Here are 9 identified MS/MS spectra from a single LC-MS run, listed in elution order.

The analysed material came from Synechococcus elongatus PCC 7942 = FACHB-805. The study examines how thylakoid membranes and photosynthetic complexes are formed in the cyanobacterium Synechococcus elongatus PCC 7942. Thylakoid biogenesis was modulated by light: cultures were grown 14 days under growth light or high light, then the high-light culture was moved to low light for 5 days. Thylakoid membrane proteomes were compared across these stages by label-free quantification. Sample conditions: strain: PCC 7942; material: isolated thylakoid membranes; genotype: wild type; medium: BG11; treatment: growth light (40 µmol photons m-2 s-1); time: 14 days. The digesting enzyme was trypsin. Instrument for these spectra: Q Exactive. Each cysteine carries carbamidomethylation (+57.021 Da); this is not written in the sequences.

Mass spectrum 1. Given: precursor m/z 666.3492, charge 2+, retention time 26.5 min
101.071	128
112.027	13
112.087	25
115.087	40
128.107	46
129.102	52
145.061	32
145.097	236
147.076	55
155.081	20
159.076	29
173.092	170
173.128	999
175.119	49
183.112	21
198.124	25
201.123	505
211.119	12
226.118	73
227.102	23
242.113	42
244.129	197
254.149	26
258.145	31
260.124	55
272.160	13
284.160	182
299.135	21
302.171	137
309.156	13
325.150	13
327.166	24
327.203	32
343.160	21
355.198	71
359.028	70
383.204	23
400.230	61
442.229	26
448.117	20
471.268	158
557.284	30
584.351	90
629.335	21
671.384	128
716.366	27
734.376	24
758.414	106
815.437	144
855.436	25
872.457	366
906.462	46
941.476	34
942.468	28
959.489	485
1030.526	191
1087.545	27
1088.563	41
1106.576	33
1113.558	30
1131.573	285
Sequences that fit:
1) TVTASGGSSLARPQ: confident, 99%
Calculated mass: 1330.6841 Da | Precursor neutral mass: 1330.684 Da | Order not shown by the fragments: T1-V2
Assignments:
101.071	128	immonium Q
112.027	13	?
112.087	25	immonium R-NH3
115.087	40	?
128.107	46	?
129.102	52	?
145.061	32	int(SG)
145.097	236	int(TA-CO)
147.076	55	y1
155.081	20	int(TA-H2O)
159.076	29	int(AS)
173.092	170	int(TA)
173.128	999	a2
175.119	49	?
183.112	21	b2-H2O
198.124	25	?
201.123	505	b2
211.119	12	?
226.118	73	y2-H2O
227.102	23	y2-NH3
242.113	42	int(TAS-H2O)
244.129	197	y2
254.149	26	int(VTA-H2O)
258.145	31	?
260.124	55	int(TAS)
272.160	13	int(VTA)
284.160	182	b3-H2O
299.135	21	?
302.171	137	b3
309.156	13	?
325.150	13	?
327.166	24	?
327.203	32	?
343.160	21	?
355.198	71	b4-H2O
359.028	70	?
383.204	23	y3-NH3
400.230	61	y3
442.229	26	b5-H2O
448.117	20	?
471.268	158	y4
557.284	30	y12-H2O^2
584.351	90	y5
629.335	21	?
671.384	128	y6
716.366	27	?
734.376	24	?
758.414	106	y7
815.437	144	y8
855.436	25	y9-NH3
872.457	366	y9
906.462	46	?
941.476	34	y10-H2O
942.468	28	y10-NH3
959.489	485	y10
1030.526	191	y11
1087.545	27	?
1088.563	41	b12
1106.576	33	?
1113.558	30	y12-H2O
1131.573	285	y12

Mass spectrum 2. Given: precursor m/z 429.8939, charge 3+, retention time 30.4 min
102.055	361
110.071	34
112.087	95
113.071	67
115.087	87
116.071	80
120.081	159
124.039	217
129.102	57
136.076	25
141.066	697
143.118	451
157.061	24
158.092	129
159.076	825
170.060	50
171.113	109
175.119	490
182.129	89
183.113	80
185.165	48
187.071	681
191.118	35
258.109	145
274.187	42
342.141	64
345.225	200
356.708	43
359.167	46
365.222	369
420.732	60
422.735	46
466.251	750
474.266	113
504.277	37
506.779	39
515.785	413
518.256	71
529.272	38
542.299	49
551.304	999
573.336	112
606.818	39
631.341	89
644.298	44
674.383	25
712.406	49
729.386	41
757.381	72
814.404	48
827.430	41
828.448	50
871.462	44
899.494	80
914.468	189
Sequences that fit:
1) GEAVSDRVEGLR: confident, 99%
Calculated mass: 1286.6579 Da | Precursor neutral mass: 1286.660 Da | Order not shown by the fragments: G1-E2, G10-L11
Assignments:
102.055	361	immonium E
110.071	34	?
112.087	95	immonium R-NH3
113.071	67	?
115.087	87	?
116.071	80	?
120.081	159	?
124.039	217	?
129.102	57	?
136.076	25	?
141.066	697	?
143.118	451	int(AV-CO)
157.061	24	?
158.092	129	y1-NH3
159.076	825	a2
170.060	50	?
171.113	109	int(AV)
175.119	490	y1
182.129	89	?
183.113	80	?
185.165	48	?
187.071	681	b2
191.118	35	?
258.109	145	b3
274.187	42	?
342.141	64	?
345.225	200	y3
356.708	43	y6-NH3^2
359.167	46	int(SDR)
365.222	369	y6^2
420.732	60	?
422.735	46	y7^2
466.251	750	y8^2
474.266	113	y4
504.277	37	?
506.779	39	y9-H2O^2
515.785	413	y9^2
518.256	71	?
529.272	38	?
542.299	49	y10-H2O^2
551.304	999	y10^2
573.336	112	y5
606.818	39	y11-H2O^2
631.341	89	?
644.298	44	?
674.383	25	?
712.406	49	y6-NH3
729.386	41	?
757.381	72	?
814.404	48	b8
827.430	41	y7-NH3
828.448	50	?
871.462	44	?
899.494	80	?
914.468	189	y8-NH3

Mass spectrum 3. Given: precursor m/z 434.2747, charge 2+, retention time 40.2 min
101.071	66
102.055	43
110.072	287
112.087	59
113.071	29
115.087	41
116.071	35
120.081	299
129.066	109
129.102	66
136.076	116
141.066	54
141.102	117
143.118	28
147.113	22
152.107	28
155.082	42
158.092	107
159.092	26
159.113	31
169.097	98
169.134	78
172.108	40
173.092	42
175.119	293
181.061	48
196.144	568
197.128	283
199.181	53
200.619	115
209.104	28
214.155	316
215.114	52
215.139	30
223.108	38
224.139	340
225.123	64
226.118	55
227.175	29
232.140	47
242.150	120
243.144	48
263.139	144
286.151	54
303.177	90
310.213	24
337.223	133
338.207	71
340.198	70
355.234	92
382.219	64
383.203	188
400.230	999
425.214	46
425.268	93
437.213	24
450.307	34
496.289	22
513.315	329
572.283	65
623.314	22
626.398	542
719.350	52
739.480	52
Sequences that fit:
1) QLLLPAGR: confident, 99%
Calculated mass: 866.5338 Da | Precursor neutral mass: 866.535 Da | Order not shown by the fragments: none
Assignments:
101.071	66	a1
102.055	43	?
110.072	287	?
112.087	59	immonium R-NH3
113.071	29	?
115.087	41	?
116.071	35	?
120.081	299	?
129.066	109	int(AG)
129.102	66	?
136.076	116	?
141.066	54	?
141.102	117	int(PA-CO)
143.118	28	?
147.113	22	?
152.107	28	?
155.082	42	?
158.092	107	y1-NH3
159.092	26	?
159.113	31	?
169.097	98	int(PA)
169.134	78	?
172.108	40	?
173.092	42	?
175.119	293	y1
181.061	48	?
196.144	568	?
197.128	283	?
199.181	53	int(LL-CO)
200.619	115	y4^2
209.104	28	?
214.155	316	a2
215.114	52	y2-NH3
215.139	30	?
223.108	38	?
224.139	340	b2-H2O
225.123	64	b2-NH3
226.118	55	int(PAG)
227.175	29	int(LL)
232.140	47	y2
242.150	120	b2
243.144	48	?
263.139	144	?
286.151	54	y3-NH3
303.177	90	y3
310.213	24	?
337.223	133	b3-H2O
338.207	71	b3-NH3
340.198	70	?
355.234	92	b3
382.219	64	y4-H2O
383.203	188	y4-NH3
400.230	999	y4
425.214	46	?
425.268	93	p-H2O^2
437.213	24	?
450.307	34	b4-H2O
496.289	22	y5-NH3
513.315	329	y5
572.283	65	?
623.314	22	?
626.398	542	y6
719.350	52	?
739.480	52	y7

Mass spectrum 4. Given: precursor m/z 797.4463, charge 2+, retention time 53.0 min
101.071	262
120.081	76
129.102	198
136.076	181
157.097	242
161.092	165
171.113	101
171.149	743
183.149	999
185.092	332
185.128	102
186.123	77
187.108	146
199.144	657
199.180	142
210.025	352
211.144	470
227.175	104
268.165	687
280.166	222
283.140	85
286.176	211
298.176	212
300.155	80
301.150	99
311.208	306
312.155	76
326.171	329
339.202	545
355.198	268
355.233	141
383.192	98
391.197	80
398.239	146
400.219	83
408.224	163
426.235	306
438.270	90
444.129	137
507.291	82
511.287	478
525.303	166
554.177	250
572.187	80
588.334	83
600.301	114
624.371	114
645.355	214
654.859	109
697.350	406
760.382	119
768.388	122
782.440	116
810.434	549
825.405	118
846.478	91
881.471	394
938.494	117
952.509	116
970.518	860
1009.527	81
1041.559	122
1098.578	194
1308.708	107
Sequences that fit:
1) VVSPLGAPLDGKGEIAA: confident, 99%
Calculated mass: 1592.8774 Da | Precursor neutral mass: 1592.878 Da | Order not shown by the fragments: P4-L5, P8-L9, K12-I15
Assignments:
101.071	262	?
120.081	76	?
129.102	198	?
136.076	181	?
157.097	242	?
161.092	165	y2
171.113	101	?
171.149	743	a2
183.149	999	?
185.092	332	?
185.128	102	?
186.123	77	?
187.108	146	?
199.144	657	b2
199.180	142	?
210.025	352	?
211.144	470	?
227.175	104	?
268.165	687	b3-H2O
280.166	222	int(SPL-H2O)
283.140	85	?
286.176	211	b3
298.176	212	int(SPL)
300.155	80	int(GEI)
301.150	99	int(DGK)
311.208	306	?
312.155	76	?
326.171	329	int(PLD)
339.202	545	int(PLGA)
355.198	268	int(SPLG)
355.233	141	?
383.192	98	int(PLDG)
391.197	80	?
398.239	146	?
400.219	83	?
408.224	163	?
426.235	306	?
438.270	90	?
444.129	137	?
507.291	82	?
511.287	478	int(PLDGK)
525.303	166	?
554.177	250	?
572.187	80	?
588.334	83	y6
600.301	114	?
624.371	114	b7
645.355	214	y7
654.859	109	y14^2
697.350	406	?
760.382	119	y8
768.388	122	?
782.440	116	?
810.434	549	?
825.405	118	?
846.478	91	?
881.471	394	?
938.494	117	?
952.509	116	y10-H2O
970.518	860	y10
1009.527	81	?
1041.559	122	y11
1098.578	194	y12
1308.708	107	y14

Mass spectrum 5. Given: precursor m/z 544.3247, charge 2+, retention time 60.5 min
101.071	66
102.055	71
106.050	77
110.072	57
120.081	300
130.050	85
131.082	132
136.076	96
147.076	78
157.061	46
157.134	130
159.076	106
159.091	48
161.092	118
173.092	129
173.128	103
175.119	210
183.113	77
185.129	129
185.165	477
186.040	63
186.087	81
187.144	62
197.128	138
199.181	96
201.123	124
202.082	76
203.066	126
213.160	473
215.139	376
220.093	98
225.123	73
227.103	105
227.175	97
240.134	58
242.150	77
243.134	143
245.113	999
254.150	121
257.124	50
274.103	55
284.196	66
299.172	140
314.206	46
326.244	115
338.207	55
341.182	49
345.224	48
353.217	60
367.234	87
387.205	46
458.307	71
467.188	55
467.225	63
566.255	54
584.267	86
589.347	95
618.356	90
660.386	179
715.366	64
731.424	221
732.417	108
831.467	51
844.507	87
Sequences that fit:
1) ELIAAMLAVR selected as M+1: confident, 99%
Calculated mass: 1085.6267 Da | Precursor neutral mass: 1086.635 Da (M+1 peak) | Order not shown by the fragments: E1-L2, A8-V9
Assignments:
101.071	66	?
102.055	71	a1
106.050	77	?
110.072	57	?
120.081	300	?
130.050	85	?
131.082	132	?
136.076	96	?
147.076	78	?
157.061	46	?
157.134	130	?
159.076	106	?
159.091	48	?
161.092	118	?
173.092	129	?
173.128	103	?
175.119	210	y1
183.113	77	?
185.129	129	?
185.165	477	?
186.040	63	?
186.087	81	?
187.144	62	?
197.128	138	?
199.181	96	?
201.123	124	?
202.082	76	?
203.066	126	?
213.160	473	?
215.139	376	a2
220.093	98	?
225.123	73	b2-H2O
227.103	105	?
227.175	97	?
240.134	58	?
242.150	77	?
243.134	143	b2
245.113	999	?
254.150	121	?
257.124	50	?
274.103	55	?
284.196	66	int(LAV)
299.172	140	?
314.206	46	?
326.244	115	?
338.207	55	b3-H2O
341.182	49	?
345.224	48	y3
353.217	60	?
367.234	87	?
387.205	46	int(IAAM)
458.307	71	y4
467.188	55	?
467.225	63	?
566.255	54	?
584.267	86	?
589.347	95	y5
618.356	90	?
660.386	179	y6
715.366	64	?
731.424	221	y7
732.417	108	?
831.467	51	?
844.507	87	y8

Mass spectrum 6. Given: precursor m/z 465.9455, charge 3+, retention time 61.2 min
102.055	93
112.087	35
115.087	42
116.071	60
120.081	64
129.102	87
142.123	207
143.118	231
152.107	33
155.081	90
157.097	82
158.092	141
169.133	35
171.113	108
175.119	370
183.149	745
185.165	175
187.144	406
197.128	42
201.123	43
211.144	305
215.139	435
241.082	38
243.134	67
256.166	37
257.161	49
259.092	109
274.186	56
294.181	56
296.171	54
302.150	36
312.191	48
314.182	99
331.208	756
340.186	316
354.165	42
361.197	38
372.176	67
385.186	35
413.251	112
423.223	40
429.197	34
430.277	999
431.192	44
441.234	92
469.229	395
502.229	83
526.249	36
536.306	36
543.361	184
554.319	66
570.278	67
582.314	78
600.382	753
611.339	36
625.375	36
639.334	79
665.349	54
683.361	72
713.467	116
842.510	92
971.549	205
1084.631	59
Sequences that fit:
1) ITPIEEIGIVGVR: confident, 99%
Calculated mass: 1394.8133 Da | Precursor neutral mass: 1394.815 Da | Order not shown by the fragments: I1-T2
Assignments:
102.055	93	immonium E
112.087	35	immonium R-NH3
115.087	42	?
116.071	60	?
120.081	64	?
129.102	87	int(VG-CO)
142.123	207	?
143.118	231	int(IG-CO)
152.107	33	?
155.081	90	?
157.097	82	int(VG)
158.092	141	y1-NH3
169.133	35	?
171.113	108	int(IG)
175.119	370	y1
183.149	745	int(PI-CO)
185.165	175	?
187.144	406	a2
197.128	42	b2-H2O
201.123	43	?
211.144	305	int(PI)
215.139	435	b2
241.082	38	int(EE-H2O)
243.134	67	int(IE)
256.166	37	int(VGV)
257.161	49	y2-NH3
259.092	109	int(EE)
274.186	56	y2
294.181	56	b3-H2O
296.171	54	?
302.150	36	?
312.191	48	b3
314.182	99	y3-NH3
331.208	756	y3
340.186	316	int(PIE)
354.165	42	int(IEE-H2O)
361.197	38	?
372.176	67	int(IEE)
385.186	35	?
413.251	112	y4-NH3
423.223	40	?
429.197	34	int(EEIG)
430.277	999	y4
431.192	44	?
441.234	92	int(TPIE)
469.229	395	int(PIEE)
502.229	83	?
526.249	36	?
536.306	36	b5-H2O
543.361	184	y5
554.319	66	b5
570.278	67	?
582.314	78	int(PIEEI)
600.382	753	y6
611.339	36	?
625.375	36	?
639.334	79	int(PIEEIG)
665.349	54	b6-H2O
683.361	72	b6
713.467	116	y7
842.510	92	y8
971.549	205	y9
1084.631	59	y10

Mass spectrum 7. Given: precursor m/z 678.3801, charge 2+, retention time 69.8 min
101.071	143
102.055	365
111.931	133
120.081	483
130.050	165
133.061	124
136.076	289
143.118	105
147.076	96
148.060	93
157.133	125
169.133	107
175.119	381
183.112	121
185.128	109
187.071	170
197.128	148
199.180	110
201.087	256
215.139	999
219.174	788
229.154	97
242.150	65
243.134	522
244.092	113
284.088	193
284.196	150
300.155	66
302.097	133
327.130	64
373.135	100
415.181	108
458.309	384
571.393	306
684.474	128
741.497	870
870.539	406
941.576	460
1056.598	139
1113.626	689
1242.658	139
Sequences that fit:
1) LEGDAEGLLGLLR: confident, 99%
Calculated mass: 1354.7456 Da | Precursor neutral mass: 1354.746 Da | Order not shown by the fragments: G10-L12
Assignments:
101.071	143	?
102.055	365	immonium E
111.931	133	?
120.081	483	?
130.050	165	?
133.061	124	?
136.076	289	?
143.118	105	?
147.076	96	?
148.060	93	?
157.133	125	?
169.133	107	?
175.119	381	y1
183.112	121	?
185.128	109	?
187.071	170	int(EG)
197.128	148	?
199.180	110	?
201.087	256	int(AE)
215.139	999	a2
219.174	788	?
229.154	97	?
242.150	65	?
243.134	522	b2
244.092	113	int(GDA)
284.088	193	int(EGD-H2O)
284.196	150	int(GLL)
300.155	66	b3
302.097	133	int(EGD)
327.130	64	?
373.135	100	int(EGDA)
415.181	108	b4
458.309	384	y4
571.393	306	y5
684.474	128	y6
741.497	870	y7
870.539	406	y8
941.576	460	y9
1056.598	139	y10
1113.626	689	y11
1242.658	139	y12

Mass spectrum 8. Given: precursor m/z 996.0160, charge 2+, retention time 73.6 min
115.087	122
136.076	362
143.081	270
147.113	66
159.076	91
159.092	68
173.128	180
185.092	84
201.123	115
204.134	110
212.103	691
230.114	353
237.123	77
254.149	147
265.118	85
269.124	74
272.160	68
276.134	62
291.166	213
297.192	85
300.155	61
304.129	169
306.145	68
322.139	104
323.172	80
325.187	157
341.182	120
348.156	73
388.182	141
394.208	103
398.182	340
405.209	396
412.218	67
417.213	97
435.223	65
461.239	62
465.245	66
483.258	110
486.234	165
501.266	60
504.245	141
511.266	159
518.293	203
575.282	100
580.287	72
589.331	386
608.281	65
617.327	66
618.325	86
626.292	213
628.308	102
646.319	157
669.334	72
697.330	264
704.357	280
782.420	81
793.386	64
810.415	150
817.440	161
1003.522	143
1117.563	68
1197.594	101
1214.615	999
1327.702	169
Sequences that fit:
1) AASLGTYLPNWLDAINSGK: confident, 99%
Calculated mass: 1990.0160 Da | Precursor neutral mass: 1990.017 Da | Order not shown by the fragments: L4-T6
Assignments:
115.087	122	a2
136.076	362	immonium Y
143.081	270	b2
147.113	66	y1
159.076	91	int(AS)
159.092	68	immonium W
173.128	180	int(SL-CO)
185.092	84	?
201.123	115	int(SL)
204.134	110	y2
212.103	691	b3-H2O
230.114	353	b3
237.123	77	int(TY-CO)
254.149	147	int(ASL-H2O)
265.118	85	int(TY)
269.124	74	?
272.160	68	int(ASL)
276.134	62	?
291.166	213	y3
297.192	85	?
300.155	61	int(LDA)
304.129	169	int(GTY-H2O)
306.145	68	?
322.139	104	int(GTY)
323.172	80	?
325.187	157	b4-H2O
341.182	120	?
348.156	73	?
388.182	141	y4-NH3
394.208	103	?
398.182	340	int(PNW)
405.209	396	y4
412.218	67	?
417.213	97	?
435.223	65	int(LGTY)
461.239	62	?
465.245	66	?
483.258	110	b6-H2O
486.234	165	int(WLDA)
501.266	60	b6
504.245	141	?
511.266	159	int(LPNW)
518.293	203	y5
575.282	100	?
580.287	72	?
589.331	386	y6
608.281	65	?
617.327	66	?
618.325	86	?
626.292	213	int(PNWLD)
628.308	102	?
646.319	157	b7-H2O
669.334	72	?
697.330	264	int(PNWLDA)
704.357	280	y7
782.420	81	?
793.386	64	?
810.415	150	?
817.440	161	y8
1003.522	143	y9
1117.563	68	y10
1197.594	101	y11-NH3
1214.615	999	y11
1327.702	169	y12

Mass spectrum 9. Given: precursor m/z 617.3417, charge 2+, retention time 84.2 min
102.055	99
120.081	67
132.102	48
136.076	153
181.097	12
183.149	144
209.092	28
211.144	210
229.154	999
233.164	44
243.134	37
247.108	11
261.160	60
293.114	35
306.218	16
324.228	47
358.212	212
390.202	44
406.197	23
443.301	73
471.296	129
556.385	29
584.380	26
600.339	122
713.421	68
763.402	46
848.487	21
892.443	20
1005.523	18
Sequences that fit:
1) IPLFLEYEPL: confident, 99%
Calculated mass: 1232.6693 Da | Precursor neutral mass: 1232.669 Da | Order not shown by the fragments: I1-P2, Y7-E8
Assignments:
102.055	99	immonium E
120.081	67	immonium F
132.102	48	y1
136.076	153	immonium Y
181.097	12	?
183.149	144	a2
209.092	28	?
211.144	210	b2
229.154	999	y2
233.164	44	int(LF-CO)
243.134	37	int(LE)
247.108	11	?
261.160	60	int(LF)
293.114	35	int(EY)
306.218	16	b3-H2O
324.228	47	b3
358.212	212	int(PLF)
390.202	44	int(FLE)
406.197	23	int(LEY)
443.301	73	a4
471.296	129	b4
556.385	29	a5
584.380	26	b5
600.339	122	int(PLFLE)
713.421	68	b6
763.402	46	int(PLFLEY)
848.487	21	?
892.443	20	y7-H2O
1005.523	18	b8